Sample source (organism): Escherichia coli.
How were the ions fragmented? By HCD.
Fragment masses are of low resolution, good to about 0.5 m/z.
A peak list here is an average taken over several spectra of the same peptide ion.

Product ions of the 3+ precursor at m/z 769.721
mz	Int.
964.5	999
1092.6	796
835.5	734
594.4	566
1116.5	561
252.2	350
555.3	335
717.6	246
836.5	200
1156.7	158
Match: EPVMNLSESEVQEQLDNL(+6)VK
How sure: 0.90
Molecular formula: C91[13C]6H161N25O37S; Theoretical neutral mass: 2306.1407 Da; Explained intensity: 78%; Bond coverage: 5 of 19; Source protein: UPF0502 protein YceH (yceH, P29217); Residues: 45-64; Order not shown by the fragments: E1-E10, Q14-L15, D16-K20
Explained peaks:
594.4 y5
835.5 y7 +QL
964.5 y8 +E
1092.6 y9 +Q
1116.5 b10
836.5 y7 13C